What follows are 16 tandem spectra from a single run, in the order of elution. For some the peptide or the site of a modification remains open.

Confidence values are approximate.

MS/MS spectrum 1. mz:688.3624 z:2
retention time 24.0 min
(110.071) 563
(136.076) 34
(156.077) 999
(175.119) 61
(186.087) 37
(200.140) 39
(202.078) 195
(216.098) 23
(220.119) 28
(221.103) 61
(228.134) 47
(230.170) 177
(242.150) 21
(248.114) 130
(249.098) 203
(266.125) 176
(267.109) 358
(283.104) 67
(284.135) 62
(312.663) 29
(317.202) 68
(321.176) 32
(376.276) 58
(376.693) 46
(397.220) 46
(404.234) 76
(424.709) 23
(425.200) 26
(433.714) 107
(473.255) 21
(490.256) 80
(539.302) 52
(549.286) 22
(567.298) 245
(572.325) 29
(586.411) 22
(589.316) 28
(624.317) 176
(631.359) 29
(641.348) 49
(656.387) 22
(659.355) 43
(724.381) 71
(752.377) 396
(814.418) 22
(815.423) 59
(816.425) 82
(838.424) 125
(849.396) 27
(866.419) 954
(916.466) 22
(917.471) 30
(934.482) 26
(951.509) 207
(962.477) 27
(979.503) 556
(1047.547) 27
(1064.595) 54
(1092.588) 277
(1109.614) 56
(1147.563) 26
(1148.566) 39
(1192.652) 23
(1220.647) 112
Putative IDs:
1) (tmt)-SSYGQNLLQH | 99%
Fragment annotation:
mz,ion
156.08,y1
866.42,b6
110.07,Imm-H
979.50,b7
752.38,b5
267.11,y2-NH3
1092.59,b8
567.30,b3
951.51,a7
230.17,intact tag
624.32,b4
266.13,y2-H2O
838.42,a6
1220.65,b9
404.23,b2
724.38,a5
317.20,b1
284.14,y2
1064.60,a8
539.30,a3
228.13,internal NL
397.22,y3
200.14,internal NL-CO
186.09,internal GQ
136.08,Imm-Y
849.40,b6-NH3
962.48,b7-NH3
1192.65,a9
549.29,b3-H2O
242.15,internal LQ

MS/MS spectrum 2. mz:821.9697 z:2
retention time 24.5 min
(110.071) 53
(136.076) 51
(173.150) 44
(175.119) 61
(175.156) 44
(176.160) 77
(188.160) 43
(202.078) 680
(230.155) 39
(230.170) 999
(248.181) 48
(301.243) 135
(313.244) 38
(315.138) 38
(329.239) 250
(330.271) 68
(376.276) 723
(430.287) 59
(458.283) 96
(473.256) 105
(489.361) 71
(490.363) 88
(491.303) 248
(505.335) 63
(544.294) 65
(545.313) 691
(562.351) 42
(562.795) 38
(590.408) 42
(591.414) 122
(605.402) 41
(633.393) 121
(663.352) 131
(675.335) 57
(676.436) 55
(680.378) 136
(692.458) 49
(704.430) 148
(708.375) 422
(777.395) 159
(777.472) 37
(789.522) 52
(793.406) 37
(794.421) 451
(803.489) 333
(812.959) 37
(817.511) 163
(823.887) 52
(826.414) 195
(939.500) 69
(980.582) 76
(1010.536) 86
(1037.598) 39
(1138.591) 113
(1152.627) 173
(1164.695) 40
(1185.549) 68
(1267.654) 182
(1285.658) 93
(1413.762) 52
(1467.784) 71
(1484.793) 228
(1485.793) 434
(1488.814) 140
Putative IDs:
1) K(tmt)FGAAIYGDDK(tmt) | 80%
2) (tmt)-KFGAAIYGDDK(tmt) | 10%
These differ only in where the modification sits.
Fragment annotation under the best match:
mz,ion
230.17,intact tag
376.28,y1
491.30,y2
826.41,y5
1267.65,b10
1152.63,b9
817.51,b6
704.43,b5
663.35,y4
633.39,b4
1138.59,y9
1285.66,y10
1010.54,y7
980.58,b7
939.50,y6
330.27,a1
505.34,b2
676.44,a5
789.52,a6
136.08,Imm-Y
562.35,b3
1037.60,b8
812.96,prec-H2O²⁺

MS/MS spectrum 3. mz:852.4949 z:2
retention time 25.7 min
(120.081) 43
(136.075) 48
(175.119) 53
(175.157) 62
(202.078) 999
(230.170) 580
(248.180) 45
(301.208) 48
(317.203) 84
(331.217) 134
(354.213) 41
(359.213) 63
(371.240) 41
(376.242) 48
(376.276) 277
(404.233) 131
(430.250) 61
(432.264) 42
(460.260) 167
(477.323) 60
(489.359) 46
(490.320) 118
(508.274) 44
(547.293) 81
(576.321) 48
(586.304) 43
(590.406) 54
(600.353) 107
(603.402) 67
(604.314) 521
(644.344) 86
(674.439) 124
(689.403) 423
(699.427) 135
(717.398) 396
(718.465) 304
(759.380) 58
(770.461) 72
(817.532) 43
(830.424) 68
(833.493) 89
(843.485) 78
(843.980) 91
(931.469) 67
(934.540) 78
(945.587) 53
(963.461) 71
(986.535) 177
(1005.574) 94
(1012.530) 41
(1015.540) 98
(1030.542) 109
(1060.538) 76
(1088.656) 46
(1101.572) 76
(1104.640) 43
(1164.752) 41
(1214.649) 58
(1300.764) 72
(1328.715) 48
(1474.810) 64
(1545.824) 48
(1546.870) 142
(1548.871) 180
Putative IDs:
1) (tmt)-ANASGEATVAIGGK(tmt) | 90%
Fragment annotation:
mz,ion
230.17,intact tag
376.28,y1
674.44,y5
490.32,y3
1030.54,b9
843.98,prec-NH3²⁺
843.49,prec-H2O²⁺
1101.57,b10
830.42,b7
603.40,y4
931.47,b8
759.38,b6
1214.65,b11
945.59,y8
1328.72,b13
301.21,b1
1012.53,b9-H2O

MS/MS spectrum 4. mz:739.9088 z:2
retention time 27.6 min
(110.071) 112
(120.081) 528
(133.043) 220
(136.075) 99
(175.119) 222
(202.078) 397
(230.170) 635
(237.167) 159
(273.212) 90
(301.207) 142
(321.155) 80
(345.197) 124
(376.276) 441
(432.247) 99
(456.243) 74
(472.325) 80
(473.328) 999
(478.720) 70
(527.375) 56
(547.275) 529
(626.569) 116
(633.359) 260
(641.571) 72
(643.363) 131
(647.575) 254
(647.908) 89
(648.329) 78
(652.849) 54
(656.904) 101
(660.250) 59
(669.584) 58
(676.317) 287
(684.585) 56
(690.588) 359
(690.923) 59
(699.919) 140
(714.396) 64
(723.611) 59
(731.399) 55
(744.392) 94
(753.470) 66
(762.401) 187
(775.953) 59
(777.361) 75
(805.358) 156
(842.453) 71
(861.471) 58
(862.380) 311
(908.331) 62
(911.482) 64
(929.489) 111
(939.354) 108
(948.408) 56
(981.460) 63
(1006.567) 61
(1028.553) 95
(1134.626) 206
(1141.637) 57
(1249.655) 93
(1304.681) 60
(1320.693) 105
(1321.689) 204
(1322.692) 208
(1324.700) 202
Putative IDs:
1) (tmt)-DGLQAQSVLYR | 90%
Fragment annotation:
mz,ion
230.17,intact tag
175.12,y1
1134.63,y10
643.36,b4
345.20,b1
929.49,b7
136.08,Imm-Y
1028.55,b8
321.16,y2-NH3
842.45,b6
911.48,b7-H2O
714.40,b5
1141.64,b9
731.40,prec-NH3²⁺

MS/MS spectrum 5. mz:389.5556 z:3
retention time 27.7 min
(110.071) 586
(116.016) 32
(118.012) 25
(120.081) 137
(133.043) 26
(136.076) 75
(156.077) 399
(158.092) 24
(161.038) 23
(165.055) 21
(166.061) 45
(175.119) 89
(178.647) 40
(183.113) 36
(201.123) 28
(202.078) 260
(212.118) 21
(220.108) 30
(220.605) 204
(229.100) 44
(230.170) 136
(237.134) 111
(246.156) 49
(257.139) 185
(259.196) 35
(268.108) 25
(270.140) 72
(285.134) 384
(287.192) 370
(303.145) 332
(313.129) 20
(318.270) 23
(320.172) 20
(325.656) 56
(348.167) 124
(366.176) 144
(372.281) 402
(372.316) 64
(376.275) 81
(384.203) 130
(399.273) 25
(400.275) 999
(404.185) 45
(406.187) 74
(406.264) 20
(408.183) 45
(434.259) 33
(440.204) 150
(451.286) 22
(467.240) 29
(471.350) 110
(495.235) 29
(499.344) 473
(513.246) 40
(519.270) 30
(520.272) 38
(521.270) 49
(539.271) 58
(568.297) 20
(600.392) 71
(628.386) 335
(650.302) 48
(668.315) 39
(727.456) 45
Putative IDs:
1) (tmt)-GLVEVHFH | 99%
Fragment annotation:
mz,ion
400.28,b2
110.07,Imm-H
499.34,b3
372.28,a2
156.08,y1
285.13,y2-H2O
287.19,b1
628.39,b4
303.15,y2
220.61,y3²⁺
440.20,y3
366.18,internal EVH
120.08,Imm-F
230.17,intact tag
384.20,internal VHF
348.17,internal EVH-H2O
237.13,internal VH
471.35,a3
270.14,y4²⁺
600.39,a4
539.27,y4
325.66,y5-H2O²⁺
650.30,y5-H2O
727.46,b5
513.25,internal EVHF
668.32,y5
259.20,a1

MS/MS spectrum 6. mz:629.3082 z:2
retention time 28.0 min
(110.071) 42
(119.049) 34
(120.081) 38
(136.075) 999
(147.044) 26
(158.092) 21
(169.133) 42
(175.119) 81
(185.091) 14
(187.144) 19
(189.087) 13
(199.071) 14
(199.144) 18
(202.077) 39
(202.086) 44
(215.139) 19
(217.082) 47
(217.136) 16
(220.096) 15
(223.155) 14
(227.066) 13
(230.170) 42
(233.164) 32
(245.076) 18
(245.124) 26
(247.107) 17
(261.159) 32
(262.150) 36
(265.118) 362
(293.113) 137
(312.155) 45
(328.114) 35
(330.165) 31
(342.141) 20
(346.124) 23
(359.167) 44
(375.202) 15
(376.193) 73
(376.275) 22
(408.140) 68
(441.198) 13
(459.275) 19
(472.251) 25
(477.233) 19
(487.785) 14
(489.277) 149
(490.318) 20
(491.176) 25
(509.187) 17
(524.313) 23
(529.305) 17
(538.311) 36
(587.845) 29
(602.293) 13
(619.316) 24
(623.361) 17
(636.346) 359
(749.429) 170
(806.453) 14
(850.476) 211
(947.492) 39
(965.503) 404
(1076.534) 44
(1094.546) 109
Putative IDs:
1) YEDTLFLNSR | 99%
Fragment annotation:
mz,ion
136.08,Imm-Y
965.50,y8
265.12,a2
636.35,y5
850.48,y7
749.43,y6
489.28,y4
293.11,b2
1094.55,y9
175.12,y1
376.19,y3
408.14,b3
217.08,internal DT
312.16,internal DTL-H2O
359.17,y3-NH3
1076.53,y9-H2O
947.49,y8-H2O
120.08,Imm-F
262.15,y2
328.11,internal EDT-H2O
261.16,internal LF
233.16,internal LF-CO
330.17,internal DTL
245.12,y2-NH3
472.25,y4-NH3
491.18,b4-H2O
619.32,y5-NH3
346.12,internal EDT
158.09,y1-NH3
215.14,internal TL
187.14,internal TL-CO
477.23,internal DTLF
245.08,internal ED
509.19,b4
375.20,internal FLN
199.07,internal DT-H2O
189.09,internal DT-CO
227.07,internal ED-H2O

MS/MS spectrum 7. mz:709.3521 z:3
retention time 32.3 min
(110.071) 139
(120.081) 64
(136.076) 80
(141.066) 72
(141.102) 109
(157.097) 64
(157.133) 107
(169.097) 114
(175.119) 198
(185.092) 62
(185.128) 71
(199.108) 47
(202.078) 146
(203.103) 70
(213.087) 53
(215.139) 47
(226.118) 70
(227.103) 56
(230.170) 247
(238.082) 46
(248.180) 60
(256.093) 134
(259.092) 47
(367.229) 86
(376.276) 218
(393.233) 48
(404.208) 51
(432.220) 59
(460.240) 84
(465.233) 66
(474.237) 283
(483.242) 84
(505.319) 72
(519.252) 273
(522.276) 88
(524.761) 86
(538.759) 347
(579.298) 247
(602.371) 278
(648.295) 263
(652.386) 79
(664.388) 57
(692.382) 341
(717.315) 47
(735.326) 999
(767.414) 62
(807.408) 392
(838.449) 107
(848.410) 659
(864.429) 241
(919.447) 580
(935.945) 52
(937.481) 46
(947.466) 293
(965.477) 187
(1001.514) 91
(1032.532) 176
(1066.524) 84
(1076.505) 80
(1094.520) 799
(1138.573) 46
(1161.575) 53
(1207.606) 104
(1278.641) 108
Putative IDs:
1) (tmt)-YEGLN(deam)GTELAISESQER | 99%
Fragment annotation:
mz,ion
735.33,y6
1094.52,b8
848.41,y7
919.45,y8
807.41,b5
692.38,b4
947.47,b7-H2O
519.25,y4
648.30,y5
579.30,b3
230.17,intact tag
864.43,b6
175.12,y1
965.48,b7
1032.53,y9
1278.64,b10
157.13,internal LA-CO
1207.61,b9
522.28,b2
1066.52,a8
136.08,Imm-Y
1076.51,b8-H2O
185.13,internal LA
432.22,y3
664.39,a4
1161.58,y10
393.23,b1
717.32,y6-H2O
937.48,a7

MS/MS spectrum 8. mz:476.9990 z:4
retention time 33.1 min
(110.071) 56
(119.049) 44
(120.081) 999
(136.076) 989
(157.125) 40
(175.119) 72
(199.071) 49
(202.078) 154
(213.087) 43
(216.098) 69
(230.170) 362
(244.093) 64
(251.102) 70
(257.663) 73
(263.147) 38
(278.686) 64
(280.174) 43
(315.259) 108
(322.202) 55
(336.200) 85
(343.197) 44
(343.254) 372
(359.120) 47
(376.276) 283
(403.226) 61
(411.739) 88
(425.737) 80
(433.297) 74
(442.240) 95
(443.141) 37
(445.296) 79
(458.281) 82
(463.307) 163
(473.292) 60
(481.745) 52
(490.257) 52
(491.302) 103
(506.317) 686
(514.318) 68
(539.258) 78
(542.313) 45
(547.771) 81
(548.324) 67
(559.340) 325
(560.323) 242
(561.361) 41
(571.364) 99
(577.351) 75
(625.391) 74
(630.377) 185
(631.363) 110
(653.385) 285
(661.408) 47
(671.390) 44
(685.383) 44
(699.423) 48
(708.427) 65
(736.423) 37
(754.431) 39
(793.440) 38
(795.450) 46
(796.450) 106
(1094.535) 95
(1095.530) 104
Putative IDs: unknown

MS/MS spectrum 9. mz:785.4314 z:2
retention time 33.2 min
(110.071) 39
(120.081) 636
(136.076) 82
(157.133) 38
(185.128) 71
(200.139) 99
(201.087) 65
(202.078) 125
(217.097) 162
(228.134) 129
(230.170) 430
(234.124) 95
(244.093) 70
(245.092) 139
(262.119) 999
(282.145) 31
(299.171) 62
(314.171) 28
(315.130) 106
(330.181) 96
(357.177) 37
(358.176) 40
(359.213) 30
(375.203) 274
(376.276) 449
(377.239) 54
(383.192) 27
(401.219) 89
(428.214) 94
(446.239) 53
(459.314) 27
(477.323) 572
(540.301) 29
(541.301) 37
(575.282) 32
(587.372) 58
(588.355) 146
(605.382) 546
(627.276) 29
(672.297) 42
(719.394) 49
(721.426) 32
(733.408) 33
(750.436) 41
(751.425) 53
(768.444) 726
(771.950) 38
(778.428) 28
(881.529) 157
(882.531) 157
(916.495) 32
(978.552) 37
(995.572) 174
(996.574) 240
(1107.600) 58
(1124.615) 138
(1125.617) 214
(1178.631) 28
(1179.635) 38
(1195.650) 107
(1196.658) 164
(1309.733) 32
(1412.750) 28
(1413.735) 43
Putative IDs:
1) FNLAENLYQTK(tmt) | 90%
Fragment annotation:
mz,ion
262.12,b2
768.44,y4
120.08,Imm-F
477.32,y2
605.38,y3
376.28,y1
230.17,intact tag
375.20,b3
995.57,y6
881.53,y5
882.53,y5 iso1
588.36,y3-NH3
245.09,b2-NH3
1124.62,y7
228.13,internal NL
1195.65,y8
315.13,internal AEN
200.14,internal NL-CO
234.12,a2
428.21,internal NLAE
136.08,Imm-Y
185.13,internal LA
244.09,internal EN
201.09,internal AE
299.17,internal NLA
587.37,y3-H2O
751.43,y4-NH3
446.24,b4
672.30,b6-NH3
750.44,y4-H2O
358.18,b3-NH3
1179.64,y8-NH3 iso1
157.13,internal LA-CO
978.55,y6-NH3
357.18,internal ENL
575.28,b5
314.17,internal LAE
1178.63,y8-NH3
459.31,y2-H2O

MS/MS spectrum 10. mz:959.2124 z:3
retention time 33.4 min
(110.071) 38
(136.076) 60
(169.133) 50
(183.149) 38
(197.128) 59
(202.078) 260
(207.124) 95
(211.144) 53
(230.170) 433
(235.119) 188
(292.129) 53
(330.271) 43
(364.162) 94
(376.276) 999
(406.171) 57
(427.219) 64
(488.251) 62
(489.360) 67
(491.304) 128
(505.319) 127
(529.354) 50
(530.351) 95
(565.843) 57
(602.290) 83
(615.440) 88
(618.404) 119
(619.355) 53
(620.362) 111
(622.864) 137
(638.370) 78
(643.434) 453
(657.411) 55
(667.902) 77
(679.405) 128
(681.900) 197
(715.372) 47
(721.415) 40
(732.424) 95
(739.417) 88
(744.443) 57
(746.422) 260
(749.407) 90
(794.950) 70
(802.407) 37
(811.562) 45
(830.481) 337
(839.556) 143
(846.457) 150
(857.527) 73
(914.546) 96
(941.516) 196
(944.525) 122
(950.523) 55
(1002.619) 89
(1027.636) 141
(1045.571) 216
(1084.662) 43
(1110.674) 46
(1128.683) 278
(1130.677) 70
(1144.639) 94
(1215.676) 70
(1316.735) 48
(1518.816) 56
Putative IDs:
1) K(tmt)ATIPVYQNITTTAVTNPDEIK(tmt) | 95%
2) (tmt)-KATIPVYQNITTTAVTNPDEIK(tmt) | 5%
These differ only in where the modification sits.
Fragment annotation under the best match:
mz,ion
376.28,y1
643.43,b4
230.17,intact tag
830.48,y5
1045.57,y7
839.56,b6
622.86,b9²⁺
679.41,b10²⁺
944.53,y6
618.40,y3
530.35,b3
1144.64,y8
1002.62,b7
615.44,a4
602.29,internal PVYQN
1130.68,b8
1215.68,y9
489.36,y2
488.25,internal PVYQ
136.08,Imm-Y
197.13,internal PV
565.84,b8²⁺
406.17,internal YQN
1518.82,y12
211.14,internal IP
292.13,internal YQ
169.13,internal PV-CO
1316.74,y10
715.37,internal PVYQNI
811.56,a6
330.27,a1
721.42,b11-NH3²⁺
183.15,internal IP-CO

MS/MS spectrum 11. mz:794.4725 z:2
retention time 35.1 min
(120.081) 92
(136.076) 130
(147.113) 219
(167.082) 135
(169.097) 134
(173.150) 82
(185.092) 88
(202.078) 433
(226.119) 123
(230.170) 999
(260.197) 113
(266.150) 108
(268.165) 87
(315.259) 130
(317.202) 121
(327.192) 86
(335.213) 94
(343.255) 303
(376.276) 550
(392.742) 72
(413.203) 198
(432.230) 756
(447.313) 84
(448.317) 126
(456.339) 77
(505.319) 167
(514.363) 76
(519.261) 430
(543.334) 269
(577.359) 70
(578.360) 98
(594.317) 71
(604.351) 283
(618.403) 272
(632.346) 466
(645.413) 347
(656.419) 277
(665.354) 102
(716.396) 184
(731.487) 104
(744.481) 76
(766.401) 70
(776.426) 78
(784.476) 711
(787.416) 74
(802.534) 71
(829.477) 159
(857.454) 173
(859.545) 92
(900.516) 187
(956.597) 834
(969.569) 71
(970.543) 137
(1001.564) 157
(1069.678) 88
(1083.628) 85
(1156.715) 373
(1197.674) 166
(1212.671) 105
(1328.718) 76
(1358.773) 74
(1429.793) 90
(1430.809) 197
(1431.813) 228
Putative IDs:
1) (tmt)-SN(deam)SLPGAILEK(tmt) | 99%
Fragment annotation:
mz,ion
230.17,intact tag
956.60,y7
432.23,b2
376.28,y1
632.35,b4
519.26,b3
1156.72,y9
604.35,a4
618.40,y3
413.20,internal N(deam)SLP
857.45,b7
505.32,y2
970.54,b8
226.12,internal PGA
317.20,b1
1212.67,b10
731.49,y4
859.55,y6
1069.68,y8
268.17,internal LPG
1083.63,b9

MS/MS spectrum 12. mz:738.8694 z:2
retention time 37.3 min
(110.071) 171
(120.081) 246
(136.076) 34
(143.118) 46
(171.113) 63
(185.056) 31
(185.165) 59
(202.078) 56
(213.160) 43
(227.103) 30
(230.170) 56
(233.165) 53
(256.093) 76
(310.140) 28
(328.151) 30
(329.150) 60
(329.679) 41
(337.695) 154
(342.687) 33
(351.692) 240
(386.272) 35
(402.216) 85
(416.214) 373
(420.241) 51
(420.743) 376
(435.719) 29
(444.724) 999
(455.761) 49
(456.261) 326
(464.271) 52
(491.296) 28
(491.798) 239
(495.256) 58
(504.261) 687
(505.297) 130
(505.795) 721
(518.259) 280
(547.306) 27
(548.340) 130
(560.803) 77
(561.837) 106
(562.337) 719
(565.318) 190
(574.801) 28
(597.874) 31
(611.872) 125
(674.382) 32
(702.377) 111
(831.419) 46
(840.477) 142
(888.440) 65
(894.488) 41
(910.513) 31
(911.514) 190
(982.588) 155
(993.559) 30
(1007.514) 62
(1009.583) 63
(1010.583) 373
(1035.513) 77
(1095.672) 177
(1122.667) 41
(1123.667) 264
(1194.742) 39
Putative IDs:
1) (tmt)-AYTHEGFIFY | 98%
Fragment annotation:
mz,ion
444.72,b6²⁺
416.21,b5²⁺
518.26,b7²⁺
120.08,Imm-F
565.32,b3
110.07,Imm-H
702.38,b4
1035.51,b7
888.44,b6
1007.51,a7
329.15,y2
230.17,intact tag
464.27,b2
831.42,b5
136.08,Imm-Y
674.38,a4
435.72,b6-H2O²⁺
574.80,b8²⁺
547.31,b3-H2O

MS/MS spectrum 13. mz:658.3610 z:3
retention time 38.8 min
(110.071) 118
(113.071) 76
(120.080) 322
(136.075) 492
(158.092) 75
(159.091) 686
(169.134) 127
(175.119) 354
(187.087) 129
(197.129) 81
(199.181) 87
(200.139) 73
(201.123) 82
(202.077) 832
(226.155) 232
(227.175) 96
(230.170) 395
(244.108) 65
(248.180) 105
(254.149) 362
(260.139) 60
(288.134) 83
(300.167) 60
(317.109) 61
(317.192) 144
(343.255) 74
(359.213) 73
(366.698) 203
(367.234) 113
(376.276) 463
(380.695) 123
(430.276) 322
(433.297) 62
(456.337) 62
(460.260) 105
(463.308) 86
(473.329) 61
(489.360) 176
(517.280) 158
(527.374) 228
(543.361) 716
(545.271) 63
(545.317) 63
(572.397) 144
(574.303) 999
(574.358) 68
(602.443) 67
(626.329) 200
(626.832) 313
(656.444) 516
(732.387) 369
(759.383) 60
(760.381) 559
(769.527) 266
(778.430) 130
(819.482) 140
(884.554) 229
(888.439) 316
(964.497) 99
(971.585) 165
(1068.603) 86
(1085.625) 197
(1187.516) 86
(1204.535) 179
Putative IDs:
1) (tmt)-ETGGWQNSDLIIIAAR | 99%
Fragment annotation:
mz,ion
574.30,b4
543.36,y5
159.09,Imm-W
760.38,b5
656.44,y6
230.17,intact tag
732.39,a5
175.12,y1
430.28,y4
888.44,b6
769.53,y7
884.55,y8
1085.63,y10
1204.54,b9
971.59,y9
517.28,b3
317.19,y3
460.26,b2
227.18,internal LI
199.18,internal LI-CO
1187.52,b9-NH3
1068.60,y10-NH3
158.09,y1-NH3
359.21,b1
244.11,internal GW
317.11,internal NSD
300.17,y3-NH3

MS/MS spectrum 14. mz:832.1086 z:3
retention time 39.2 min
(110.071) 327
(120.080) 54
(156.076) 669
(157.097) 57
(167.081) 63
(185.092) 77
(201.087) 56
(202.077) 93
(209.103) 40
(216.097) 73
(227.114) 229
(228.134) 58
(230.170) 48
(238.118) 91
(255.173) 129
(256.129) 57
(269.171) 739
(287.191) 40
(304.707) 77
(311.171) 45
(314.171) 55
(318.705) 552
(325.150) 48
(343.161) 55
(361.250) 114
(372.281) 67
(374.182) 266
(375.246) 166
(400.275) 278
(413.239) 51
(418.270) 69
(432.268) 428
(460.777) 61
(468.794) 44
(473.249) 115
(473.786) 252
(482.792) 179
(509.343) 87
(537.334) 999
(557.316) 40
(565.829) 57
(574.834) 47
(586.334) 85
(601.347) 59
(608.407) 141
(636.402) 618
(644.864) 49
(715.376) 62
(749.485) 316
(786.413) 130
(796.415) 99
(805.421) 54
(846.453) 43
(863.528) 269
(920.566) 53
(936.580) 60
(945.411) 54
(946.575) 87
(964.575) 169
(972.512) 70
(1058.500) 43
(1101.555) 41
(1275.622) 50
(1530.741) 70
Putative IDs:
1) (tmt)-GIHVINTPSASSESVAELVFAH | 99%
Fragment annotation:
mz,ion
537.33,b3
269.17,b3²⁺
156.08,y1
636.40,b4
318.71,b4²⁺
432.27,b6²⁺
110.07,Imm-H
749.49,b5
400.28,b2
863.53,b6
374.18,y3
473.79,b7-H2O²⁺
227.11,y2
482.79,b7²⁺
964.58,b7
375.25,b5²⁺
608.41,a4
786.41,y7
473.25,y4
796.42,b14-H2O²⁺
238.12,internal PSA-H2O
509.34,a3
586.33,y5
185.09,internal PS
216.10,internal NT
972.51,y9
1530.74,y15
372.28,a2
167.08,internal PS-H2O
715.38,y6
936.58,a7
601.35,b10-H2O²⁺
228.13,internal IN
256.13,internal PSA
157.10,internal PS-CO
565.83,b9-H2O²⁺
201.09,internal AE
314.17,internal AEL
343.16,internal PSAS
120.08,Imm-F
805.42,b14²⁺
413.24,internal VAEL
1275.62,y12
644.86,b11-H2O²⁺
230.17,intact tag
574.83,b9²⁺
1101.56,y10
287.19,b1
209.10,y2-H2O

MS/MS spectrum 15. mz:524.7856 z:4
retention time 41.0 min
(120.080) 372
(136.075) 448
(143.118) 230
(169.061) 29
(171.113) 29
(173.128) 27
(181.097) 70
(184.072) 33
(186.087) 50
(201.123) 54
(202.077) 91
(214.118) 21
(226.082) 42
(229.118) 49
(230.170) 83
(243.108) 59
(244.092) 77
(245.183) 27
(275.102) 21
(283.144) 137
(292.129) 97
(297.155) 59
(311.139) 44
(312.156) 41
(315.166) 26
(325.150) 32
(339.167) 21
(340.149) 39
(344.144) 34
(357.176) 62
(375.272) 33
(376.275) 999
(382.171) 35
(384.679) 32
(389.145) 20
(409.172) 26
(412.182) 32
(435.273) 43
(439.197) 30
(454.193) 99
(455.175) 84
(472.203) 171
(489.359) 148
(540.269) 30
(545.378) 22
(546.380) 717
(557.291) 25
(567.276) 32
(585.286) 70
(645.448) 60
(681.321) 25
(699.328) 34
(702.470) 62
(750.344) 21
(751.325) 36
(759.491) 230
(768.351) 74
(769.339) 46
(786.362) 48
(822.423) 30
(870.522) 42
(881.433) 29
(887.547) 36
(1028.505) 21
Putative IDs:
1) QDIDINSIFYQGGVGIK(tmt) | 99%
Fragment annotation:
mz,ion
376.28,y1
546.38,y3
136.08,Imm-Y
120.08,Imm-F
143.12,internal GI-CO
759.49,y6
472.20,b4
489.36,y2
283.14,internal FY-CO
454.19,b4-H2O
292.13,internal YQ
455.18,b4-NH3
230.17,intact tag
244.09,b2
768.35,b7-H2O
585.29,b5
357.18,b3
702.47,y5
645.45,y4
297.16,internal INS-H2O
243.11,internal QGG
201.12,internal SI
186.09,internal QG
229.12,internal DI
786.36,b7
769.34,b7-NH3
311.14,internal FY
226.08,b2-H2O
870.52,y7-NH3
340.15,b3-NH3
887.55,y7
344.14,internal DID
699.33,b6
567.28,b5-H2O
439.20,internal FYQ
881.43,b8-H2O
171.11,internal GI
173.13,internal SI-CO
245.18,y2²⁺
315.17,internal INS
557.29,a5
681.32,b6-H2O
214.12,internal GGV
339.17,b3-H2O
1028.51,b9-H2O

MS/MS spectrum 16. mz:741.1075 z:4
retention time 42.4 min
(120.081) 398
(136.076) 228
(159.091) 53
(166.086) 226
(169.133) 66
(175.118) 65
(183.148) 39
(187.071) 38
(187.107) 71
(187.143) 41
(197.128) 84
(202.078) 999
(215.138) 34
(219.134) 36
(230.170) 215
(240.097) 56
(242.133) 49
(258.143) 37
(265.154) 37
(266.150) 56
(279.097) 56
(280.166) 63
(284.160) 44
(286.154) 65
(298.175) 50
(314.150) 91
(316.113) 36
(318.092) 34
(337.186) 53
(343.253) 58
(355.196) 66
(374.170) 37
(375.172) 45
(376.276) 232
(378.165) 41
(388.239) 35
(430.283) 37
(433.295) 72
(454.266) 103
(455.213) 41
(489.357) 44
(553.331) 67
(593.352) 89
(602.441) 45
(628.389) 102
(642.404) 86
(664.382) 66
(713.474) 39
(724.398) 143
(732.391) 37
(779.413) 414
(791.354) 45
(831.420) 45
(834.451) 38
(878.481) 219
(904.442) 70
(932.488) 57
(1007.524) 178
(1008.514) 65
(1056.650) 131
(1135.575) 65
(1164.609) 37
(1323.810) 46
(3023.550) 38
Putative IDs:
1) (tmt)-ISYADVEQSDDAEDVPVSAVVYDVF | 90%
Fragment annotation:
mz,ion
779.41,b5
120.08,Imm-F
136.08,Imm-Y
166.09,y1
878.48,b6
230.17,intact tag
1007.52,b7
454.27,internal PVSAV
593.35,b3
553.33,internal PVSAVV
664.38,b4
355.20,internal PVSA
1135.58,b8
343.25,b1
266.15,internal PVS-H2O
284.16,internal PVS
378.17,internal VYD
430.28,b2
258.14,internal VSA
265.15,y2
316.11,internal DAE
318.09,internal SDD

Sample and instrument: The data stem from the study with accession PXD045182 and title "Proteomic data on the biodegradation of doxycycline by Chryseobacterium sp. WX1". Biological source: Chryseobacterium sp. P567. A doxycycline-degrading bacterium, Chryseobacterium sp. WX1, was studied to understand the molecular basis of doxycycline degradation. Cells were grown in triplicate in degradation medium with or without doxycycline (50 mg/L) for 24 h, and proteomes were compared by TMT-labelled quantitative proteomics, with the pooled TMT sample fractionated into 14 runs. Sample details: strain: WX1; material: cells; time: 24 h; medium: doxycycline degradation medium. Proteins were cut into peptides with trypsin. These are HCD spectra acquired on Orbitrap Exploris 480.